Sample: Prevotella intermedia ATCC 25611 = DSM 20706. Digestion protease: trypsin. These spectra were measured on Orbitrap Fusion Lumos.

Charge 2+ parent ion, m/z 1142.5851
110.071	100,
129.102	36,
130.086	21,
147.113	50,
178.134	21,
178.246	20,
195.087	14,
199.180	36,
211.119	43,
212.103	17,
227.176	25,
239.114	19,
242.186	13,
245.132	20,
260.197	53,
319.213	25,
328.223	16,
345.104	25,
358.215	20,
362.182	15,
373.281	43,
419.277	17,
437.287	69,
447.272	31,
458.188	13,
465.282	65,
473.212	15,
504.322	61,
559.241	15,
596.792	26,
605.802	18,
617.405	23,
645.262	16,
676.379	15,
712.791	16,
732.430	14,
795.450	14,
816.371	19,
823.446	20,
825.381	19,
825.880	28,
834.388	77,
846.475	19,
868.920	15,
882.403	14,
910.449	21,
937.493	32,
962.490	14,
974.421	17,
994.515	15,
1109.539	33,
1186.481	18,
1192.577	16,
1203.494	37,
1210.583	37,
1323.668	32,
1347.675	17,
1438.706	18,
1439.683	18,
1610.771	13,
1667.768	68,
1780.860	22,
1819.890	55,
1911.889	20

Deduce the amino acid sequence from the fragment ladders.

Precursor m/z 1142.5851, charge 2+, neutral mass 2283.156 Da.

For the y series, read from the C-terminus and start from water plus a proton (19.018):
y1 147.113: +128.095 = K
y2 260.197: +113.084 = L/I
y3 373.281: +113.084 = L/I
y4 504.322: +131.041 = M
y5 617.405: +113.083 = L/I
y6 732.430: +115.025 = D
y7 846.475: +114.045 = N
y(n) 1347.675: +501.200 = an unread stretch
y(n) 1819.890: +472.215 = an unread stretch
From the final y ion to the whole peptide (MH+): 464.27 = an unread stretch

We read the b series from the N-terminus, starting from a proton (1.007):
b2 227.176: +226.169 = a mass that would fit L/I + L/I
b3 328.223: +101.047 = T
b4 465.282: +137.059 = H
b6 676.379: +211.097 = maybe N + P; order not shown
b7 823.446: +147.067 = F
b8 937.493: +114.047 = N
b9 994.515: +57.022 = G
b10 1109.539: +115.024 = a mass that would fit D
b11 1210.583: +101.044 = T
b12 1323.668: +113.085 = L/I
b13 1438.706: +115.038 = D
b15 1667.768: +229.062 = maybe D + N; order not shown
b16 1780.860: +113.092 = L/I
b17 1911.889: +131.029 = M
Subtracting water and the last b ion from MH+: 354.26 = an unread stretch

Together the steps give [gap 226.169]TH[gap 211.097]FNG[gap 115.024]TLDNDLMLLK, with each open stretch written as its mass. Any L could be I.

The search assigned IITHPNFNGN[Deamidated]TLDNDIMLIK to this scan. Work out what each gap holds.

II accounts for the 226.169 gap (calc. 226.168).
PN accounts for the 211.097 gap (calc. 211.096).
N[Deamidated] accounts for the 115.024 gap (calc. 115.027).
Peptide mass: 2283.157 Da (calculated).

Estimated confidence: probable
Fragment assignments: {"y1": 147.11, "y2": 260.20, "y3": 373.28, "y4": 504.32, "y5": 617.41, "y6": 732.43, "y7": 846.48, "y12": 1347.68, "y16": 1819.89, "y16^2": 910.45, "b2": 227.18, "b3": 328.22, "b4": 465.28, "b6": 676.38, "b7": 823.45, "b8": 937.49, "b9": 994.52, "b10": 1109.54, "b11": 1210.58, "b11^2": 605.80, "b12": 1323.67, "b13": 1438.71, "b15": 1667.77, "b15^2": 834.39, "b16": 1780.86, "b17": 1911.89, "y1-18": 129.10, "y1-17": 130.09, "y2-18": 242.19, "b4-18": 447.27, "b11-18": 1192.58, "b11-18^2": 596.79, "b15-18^2": 825.38, "b15-17^2": 825.88, "a2": 199.18, "a4": 437.29, "a7": 795.45, "int(TH-28)": 211.12, "int(PN)": 212.10, "int(TH)": 239.11, "int(IM)": 245.13, "int(DND)": 345.10, "int(IML)": 358.22, "int(LDND)": 458.19, "int(PNFN)": 473.21, "int(PNFNGN[Deamidated])": 645.26, "H immonium": 110.07}